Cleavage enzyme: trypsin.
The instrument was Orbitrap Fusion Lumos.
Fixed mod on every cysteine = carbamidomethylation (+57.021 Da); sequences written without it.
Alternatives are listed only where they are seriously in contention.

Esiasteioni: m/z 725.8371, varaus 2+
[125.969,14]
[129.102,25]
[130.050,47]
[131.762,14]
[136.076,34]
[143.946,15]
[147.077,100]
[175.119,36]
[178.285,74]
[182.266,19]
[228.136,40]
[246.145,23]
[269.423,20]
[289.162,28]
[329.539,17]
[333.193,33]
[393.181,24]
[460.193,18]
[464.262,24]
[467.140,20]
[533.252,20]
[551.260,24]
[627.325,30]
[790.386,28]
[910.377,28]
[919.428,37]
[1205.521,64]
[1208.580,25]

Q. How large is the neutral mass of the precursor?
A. Subtract 1.00728 from the m/z and multiply the result by 2: 1449.660 Da.

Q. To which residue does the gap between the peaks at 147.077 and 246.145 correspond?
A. The two peaks differ by 99.068; this matches valine (V), residue mass 99.068.

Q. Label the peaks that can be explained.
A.
y1+ +Q: 147.077
y2+ +V: 246.145
b2+ +VQ: 228.136
b4+ +VH: 464.262
b5+ +Y: 627.325
b6+ +Y: 790.386
b7+ +E: 919.428
b10+ +DGN: 1205.521
y1-NH3+: 130.050
imm Y: 136.076

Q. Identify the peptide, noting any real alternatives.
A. VQVHYYEDGNVQ (99%)

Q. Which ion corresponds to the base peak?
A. The peak at m/z 147.077 is the ion y1+, which here means the last residue (Q), charge 1+.

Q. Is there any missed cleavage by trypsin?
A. No, none.

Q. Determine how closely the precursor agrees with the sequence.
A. Using the theoretical m/z of 725.8335, one obtains an error of +5.0 ppm.